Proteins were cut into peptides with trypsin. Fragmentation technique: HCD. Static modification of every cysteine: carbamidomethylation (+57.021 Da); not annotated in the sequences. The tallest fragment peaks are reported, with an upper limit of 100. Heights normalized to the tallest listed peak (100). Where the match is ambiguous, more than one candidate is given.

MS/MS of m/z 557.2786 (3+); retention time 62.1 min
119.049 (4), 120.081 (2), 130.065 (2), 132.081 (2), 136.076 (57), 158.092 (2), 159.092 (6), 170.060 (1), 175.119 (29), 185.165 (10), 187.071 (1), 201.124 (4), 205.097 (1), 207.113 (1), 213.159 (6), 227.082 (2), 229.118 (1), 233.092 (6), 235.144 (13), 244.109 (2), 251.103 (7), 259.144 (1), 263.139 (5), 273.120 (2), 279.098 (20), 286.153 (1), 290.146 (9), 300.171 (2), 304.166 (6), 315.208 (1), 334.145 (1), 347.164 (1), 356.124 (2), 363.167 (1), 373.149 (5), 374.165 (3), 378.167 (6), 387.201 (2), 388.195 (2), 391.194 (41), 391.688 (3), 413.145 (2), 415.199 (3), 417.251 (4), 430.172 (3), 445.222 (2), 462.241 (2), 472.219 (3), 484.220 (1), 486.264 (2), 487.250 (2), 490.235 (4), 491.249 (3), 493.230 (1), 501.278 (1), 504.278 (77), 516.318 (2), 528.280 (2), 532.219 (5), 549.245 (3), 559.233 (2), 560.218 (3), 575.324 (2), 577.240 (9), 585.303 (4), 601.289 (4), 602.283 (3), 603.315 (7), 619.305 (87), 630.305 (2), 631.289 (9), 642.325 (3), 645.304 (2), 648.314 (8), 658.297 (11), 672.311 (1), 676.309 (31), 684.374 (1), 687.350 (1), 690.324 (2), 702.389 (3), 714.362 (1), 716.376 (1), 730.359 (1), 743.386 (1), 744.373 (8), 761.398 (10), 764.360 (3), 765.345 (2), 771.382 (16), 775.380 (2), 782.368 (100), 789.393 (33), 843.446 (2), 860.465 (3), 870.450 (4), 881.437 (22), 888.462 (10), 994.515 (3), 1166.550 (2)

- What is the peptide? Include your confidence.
  WGEGFVLVYDITDR (confident)

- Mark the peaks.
  782.37 is y6 | 619.31 is y5 | 504.28 is y4 | 136.08 is immonium Y | 391.19 is y3 | 789.39 is b7 | 676.31 is b6 | 175.12 is y1 | 881.44 is y7 | 279.10 is internal-YD | 771.38 is b7-H2O | 235.14 is internal-VY-CO | 658.30 is b6-H2O | 888.46 is b8 | 185.17 is internal-VL-CO | 761.40 is a7 | 290.15 is y2 | 577.24 is b5 | 648.31 is a6 | 251.10 is internal-YD-CO | 213.16 is internal-VL | 304.17 is internal-GFV | 159.09 is immonium W | 378.17 is internal-VYD | 373.15 is b3 | 263.14 is internal-VY | 870.45 is b8-H2O | 417.25 is internal-GFVL | 201.12 is internal-DI-CO | 601.29 is y5-H2O | 374.17 is y3-NH3 | 430.17 is b4 | 764.36 is y6-H2O | 391.69 is y6^2+ | 602.28 is y5-NH3 | 549.25 is a5 | 491.25 is internal-LVYD | 860.47 is a8 | 994.52 is y8 | 559.23 is b5-H2O | 120.08 is immonium F | 158.09 is y1-NH3 | 765.35 is y6-NH3 | 486.26 is y4-H2O | 273.12 is y2-NH3 | 1166.55 is b10 | 487.25 is y4-NH3 | 244.11 is b2 | 205.10 is internal-GF | 229.12 is internal-DI | 187.07 is internal-GE | 493.23 is internal-YDIT

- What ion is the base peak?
  m/z 782.368 corresponds to y6, i.e. the last 6 residues (YDITDR), charge 1+.

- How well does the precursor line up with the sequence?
  We calculate m/z 557.2789, so the error is -0.5 ppm.

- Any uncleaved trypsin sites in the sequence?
  No.

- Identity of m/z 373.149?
  m/z 373.149, ion b3, the first 3 residues (WGE), charge 1+.